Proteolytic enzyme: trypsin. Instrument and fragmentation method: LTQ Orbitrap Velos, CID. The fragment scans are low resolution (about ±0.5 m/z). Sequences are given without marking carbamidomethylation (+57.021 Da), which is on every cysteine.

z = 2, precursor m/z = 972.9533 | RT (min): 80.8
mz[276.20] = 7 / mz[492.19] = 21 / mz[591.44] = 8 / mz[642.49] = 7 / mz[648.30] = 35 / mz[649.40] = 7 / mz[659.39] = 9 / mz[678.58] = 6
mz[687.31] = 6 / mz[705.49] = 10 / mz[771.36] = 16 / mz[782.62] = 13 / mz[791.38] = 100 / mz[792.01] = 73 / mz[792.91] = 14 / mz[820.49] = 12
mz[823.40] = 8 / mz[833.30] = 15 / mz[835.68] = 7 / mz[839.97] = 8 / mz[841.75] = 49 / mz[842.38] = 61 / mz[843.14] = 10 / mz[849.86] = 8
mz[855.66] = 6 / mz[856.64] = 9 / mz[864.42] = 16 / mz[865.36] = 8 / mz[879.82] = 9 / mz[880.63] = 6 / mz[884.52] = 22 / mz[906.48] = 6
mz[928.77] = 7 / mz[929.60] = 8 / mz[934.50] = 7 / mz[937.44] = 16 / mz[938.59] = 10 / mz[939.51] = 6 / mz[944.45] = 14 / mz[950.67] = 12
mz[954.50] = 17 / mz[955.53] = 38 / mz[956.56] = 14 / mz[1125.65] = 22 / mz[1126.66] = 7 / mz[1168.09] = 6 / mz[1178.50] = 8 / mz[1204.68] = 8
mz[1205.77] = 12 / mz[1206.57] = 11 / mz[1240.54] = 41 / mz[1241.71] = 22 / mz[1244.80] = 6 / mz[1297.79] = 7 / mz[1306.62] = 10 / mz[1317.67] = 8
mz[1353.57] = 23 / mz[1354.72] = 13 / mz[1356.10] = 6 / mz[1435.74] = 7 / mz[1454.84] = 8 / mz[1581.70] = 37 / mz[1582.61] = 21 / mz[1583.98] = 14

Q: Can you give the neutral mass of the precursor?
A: Using (m/z − 1.00728) × 2, the mass is 1943.892 Da.

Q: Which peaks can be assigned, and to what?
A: 276.20 y2 +TR, 492.19 y4 +TD, 591.44 y5 +V, 648.30 y6 +G, 864.42 y8 +SE, 1125.65 y10 +FN, 1240.54 y11 +D, 1353.57 y12 +L, 1581.70 y14 +PM, 791.38 y14 2+, 842.38 y15 2+ +T, 705.49 b6, 820.49 b7 +D, 687.31 b6-H2O, 1435.74 b13-H2O, 649.40 y6 iso1, 865.36 y8 iso1, 1126.66 y10 iso1, 1241.71 y11 iso1, 1354.72 y12 iso1, 1582.61 y14 iso1

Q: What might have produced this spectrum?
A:
1. YVTPMLDFNSEGVTDTR (99%)

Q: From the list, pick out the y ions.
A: y2, y4, y5, y6, y8, y10, y11, y12, y14 and y15.

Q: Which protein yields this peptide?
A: TIGR04551 family protein (MXAN_5931, Q1CZV5), residues 337 to 353.

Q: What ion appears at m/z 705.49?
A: The peak at m/z 705.49 is assigned to b6, which represents the first 6 residues (YVTPML), charge 1+.